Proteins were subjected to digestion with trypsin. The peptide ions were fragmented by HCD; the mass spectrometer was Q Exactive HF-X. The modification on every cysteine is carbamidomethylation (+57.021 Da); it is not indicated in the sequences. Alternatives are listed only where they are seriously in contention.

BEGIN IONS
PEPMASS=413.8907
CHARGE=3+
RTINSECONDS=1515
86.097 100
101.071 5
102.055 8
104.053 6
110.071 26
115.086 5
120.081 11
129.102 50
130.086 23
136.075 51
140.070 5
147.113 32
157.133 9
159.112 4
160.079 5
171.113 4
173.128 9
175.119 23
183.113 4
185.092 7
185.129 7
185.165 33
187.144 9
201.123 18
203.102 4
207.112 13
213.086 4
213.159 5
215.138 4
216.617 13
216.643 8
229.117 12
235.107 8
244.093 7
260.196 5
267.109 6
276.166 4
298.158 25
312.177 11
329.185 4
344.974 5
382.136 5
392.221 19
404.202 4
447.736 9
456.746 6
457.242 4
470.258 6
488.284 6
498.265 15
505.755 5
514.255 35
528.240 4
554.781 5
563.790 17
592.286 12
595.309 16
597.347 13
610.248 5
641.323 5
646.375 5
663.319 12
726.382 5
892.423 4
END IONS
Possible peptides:
  LVDEHEEKLK	confident
PTMs: none
Calculated monoisotopic mass: 1238.6507 Da
Precursor mass error: -0.3 ppm
Intensity explained: 47%
Cleavages seen: 7 of 9
Ion assignments: 147.113 is y1 | 260.196 is y2 | 646.375 is y5 | 392.221 is y6++ | 456.746 is y7++ | 514.255 is y8++ | 563.790 is y9++ | 213.159 is b2 | 129.102 is y1-H2O | 130.086 is y1-NH3 | 447.736 is y7-H2O++ | 554.781 is y9-H2O++ | 185.165 is a2 | 382.136 is DEH internal | 86.097 is imm(L/I) | 102.055 is imm(E) | 110.071 is imm(H)